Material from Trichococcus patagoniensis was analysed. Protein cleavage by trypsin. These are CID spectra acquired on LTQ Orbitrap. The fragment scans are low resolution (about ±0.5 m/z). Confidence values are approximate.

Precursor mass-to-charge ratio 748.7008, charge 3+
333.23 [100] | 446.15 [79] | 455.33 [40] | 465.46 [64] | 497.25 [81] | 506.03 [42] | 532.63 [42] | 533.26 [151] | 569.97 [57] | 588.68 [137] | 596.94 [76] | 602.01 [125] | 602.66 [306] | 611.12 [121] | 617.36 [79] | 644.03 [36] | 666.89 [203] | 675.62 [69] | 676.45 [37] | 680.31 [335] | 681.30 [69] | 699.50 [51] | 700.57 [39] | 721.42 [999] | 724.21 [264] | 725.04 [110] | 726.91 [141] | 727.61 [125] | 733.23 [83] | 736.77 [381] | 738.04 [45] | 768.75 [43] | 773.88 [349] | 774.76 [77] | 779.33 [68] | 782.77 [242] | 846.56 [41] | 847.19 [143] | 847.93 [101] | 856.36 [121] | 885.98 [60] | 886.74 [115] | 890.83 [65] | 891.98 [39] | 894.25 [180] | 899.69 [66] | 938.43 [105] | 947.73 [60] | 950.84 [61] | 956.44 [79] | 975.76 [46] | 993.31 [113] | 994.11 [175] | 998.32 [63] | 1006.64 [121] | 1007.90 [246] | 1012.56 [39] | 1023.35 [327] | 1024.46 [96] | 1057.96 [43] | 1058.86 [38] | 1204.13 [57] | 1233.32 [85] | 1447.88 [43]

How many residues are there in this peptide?
The peptide is 19 residues long.

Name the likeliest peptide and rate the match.
QTDKPFM(ox)M(ox)PIEDVFSITGR
Confidence in the match: 99%

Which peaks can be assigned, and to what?
y3 = 333.23; y4 = 446.15; b8^2+ = 506.03; y5 = 533.26; b10-H2O^2+ or b10-NH3^2+ = 602.66; b10^2+ = 611.12; y11^2+ = 617.36; b11^2+ = 675.62; y6 = 680.31; y6 iso1 = 681.30; b12-H2O^2+ = 724.21; b12^2+ = 733.23; b13-H2O^2+ = 773.88; y7 = 779.33; b13^2+ = 782.77; b7-NH3 or b14-H2O^2+ = 847.19; b14^2+ = 856.36; y15^2+ = 886.74; b15-H2O^2+ = 890.83; y8 = 894.25; b16^2+ = 956.44; b8-H2O = 993.31; y17^2+ = 1007.90; y9 = 1023.35; y9 iso1 = 1024.46; y11 = 1233.32

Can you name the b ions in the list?
b8, b10, b11, b12, b13, b14 and b16.

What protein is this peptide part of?
Elongation factor Tu (tuf, A0A2T5IP87), residues 206 to 224.

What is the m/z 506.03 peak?
What appears at m/z 506.03 is b8^2+, namely the first 8 residues (QTDKPFMM), charge 2+.